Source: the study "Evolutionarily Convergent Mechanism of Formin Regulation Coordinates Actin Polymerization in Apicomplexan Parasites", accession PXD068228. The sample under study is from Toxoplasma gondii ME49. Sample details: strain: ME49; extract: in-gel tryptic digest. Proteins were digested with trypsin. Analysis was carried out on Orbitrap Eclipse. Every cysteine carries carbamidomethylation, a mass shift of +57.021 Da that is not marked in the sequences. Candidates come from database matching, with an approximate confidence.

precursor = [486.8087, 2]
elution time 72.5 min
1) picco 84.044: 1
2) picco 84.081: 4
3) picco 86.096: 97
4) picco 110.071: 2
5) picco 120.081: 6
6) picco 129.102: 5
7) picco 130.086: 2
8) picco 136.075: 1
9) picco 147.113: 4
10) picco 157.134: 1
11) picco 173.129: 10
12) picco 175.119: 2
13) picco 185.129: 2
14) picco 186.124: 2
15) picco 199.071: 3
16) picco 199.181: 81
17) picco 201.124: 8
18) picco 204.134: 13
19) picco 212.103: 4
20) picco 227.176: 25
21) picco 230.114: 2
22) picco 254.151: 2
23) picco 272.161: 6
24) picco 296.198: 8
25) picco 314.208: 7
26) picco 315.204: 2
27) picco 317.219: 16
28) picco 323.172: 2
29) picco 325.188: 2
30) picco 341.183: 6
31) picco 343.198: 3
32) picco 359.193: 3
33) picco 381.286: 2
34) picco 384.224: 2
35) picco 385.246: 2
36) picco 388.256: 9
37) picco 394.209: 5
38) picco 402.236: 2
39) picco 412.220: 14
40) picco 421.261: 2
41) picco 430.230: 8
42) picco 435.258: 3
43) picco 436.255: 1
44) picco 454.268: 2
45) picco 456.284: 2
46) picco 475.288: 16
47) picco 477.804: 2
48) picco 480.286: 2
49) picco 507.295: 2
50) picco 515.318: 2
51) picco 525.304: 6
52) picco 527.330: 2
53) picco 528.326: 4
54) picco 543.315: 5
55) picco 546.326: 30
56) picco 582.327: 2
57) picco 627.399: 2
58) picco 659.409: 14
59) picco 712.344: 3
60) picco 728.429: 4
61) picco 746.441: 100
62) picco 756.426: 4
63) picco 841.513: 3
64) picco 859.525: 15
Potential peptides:
  LLSLASALGK | confident, 99%
PTMs: none
Monoisotopic mass: 971.6015 Da
Share of listed intensity explained: 83%
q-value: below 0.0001
Protein: Uncharacterized protein (TGME49_243460, S8FA25)
Protein positions: 455-464
Taxon: Toxoplasma gondii
Precursor neutral mass: 971.603 Da
Order not fixed by the main ion series: none
Assignments:
imm(K-NH3)	84.081
imm(L/I)	86.096
y1-H2O+	129.102
y1-NH3+	130.086
y1+	147.113
internal-LA-CO	157.134
internal-LS-CO	173.129
internal-LA	185.129
y2-H2O+	186.124
a2+	199.181
internal-LS	201.124
y2+	204.134
internal-ASA-H2O	212.103
b2+	227.176
internal-ASA	230.114
internal-SLA-H2O	254.151
internal-SLA	272.161
b3-H2O+	296.198
b3+	314.208
y3+	317.219
internal-LASA	343.198
internal-SLAS	359.193
internal-LSLA	385.246
y4+	388.256
y9-H2O++	421.261
y5+	475.288
precursor-H2O++	477.804
y6+	546.326
y7+	659.409
y8-H2O+	728.429
y8+	746.441
y9-H2O+	841.513
y9+	859.525